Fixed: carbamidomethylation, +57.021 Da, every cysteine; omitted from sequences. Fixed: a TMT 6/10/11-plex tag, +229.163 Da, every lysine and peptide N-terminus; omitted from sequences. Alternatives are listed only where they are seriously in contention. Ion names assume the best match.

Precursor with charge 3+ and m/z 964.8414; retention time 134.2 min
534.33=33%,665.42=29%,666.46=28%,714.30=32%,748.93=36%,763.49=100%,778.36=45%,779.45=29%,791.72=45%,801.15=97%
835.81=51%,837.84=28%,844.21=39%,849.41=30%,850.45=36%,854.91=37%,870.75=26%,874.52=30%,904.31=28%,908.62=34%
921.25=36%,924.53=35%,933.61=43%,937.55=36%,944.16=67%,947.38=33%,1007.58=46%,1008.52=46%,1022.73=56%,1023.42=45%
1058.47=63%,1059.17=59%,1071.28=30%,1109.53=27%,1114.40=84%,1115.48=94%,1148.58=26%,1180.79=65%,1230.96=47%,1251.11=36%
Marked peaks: {"y3 +TGK": 534.33, "y4 +M": 665.42, "y5 +L": 778.36, "y6 +A": 849.41, "y8 +FL": 1109.53, "y11^2 +DSD": 714.30, "b4": 933.61, "b10^2": 791.72, "b14^2": 1022.73, "b15^2 +A": 1058.47, "b18^2 +LMT": 1230.96, "y5 iso1": 779.45}
Putative peptide: KADCTITM[Oxidation]ADSDFLALMTGK
Estimated probability: 0.99
Mods: oxidation on M8; Calculated monoisotopic mass: 2891.5051 Da; Precursor mass error: -1.0 ppm; Share of listed intensity explained: 27%; Bonds covered: 9 of 19; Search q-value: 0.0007; Protein match: Sterol carrier protein 2 (SCP2, P22307); Location: 492-511; Species: Homo sapiens; Stretches of unproven order: K1-C4, T5-A9, S11-D12, F13-L14, G19-K20

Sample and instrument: Sampled organism(s): Homo sapiens. The sample: fraction: 18. Digestion was done with trypsin. Acquisition details: instrument Orbitrap Fusion Lumos, fragmentation CID. Fragment masses are of low resolution, good to about 0.5 m/z.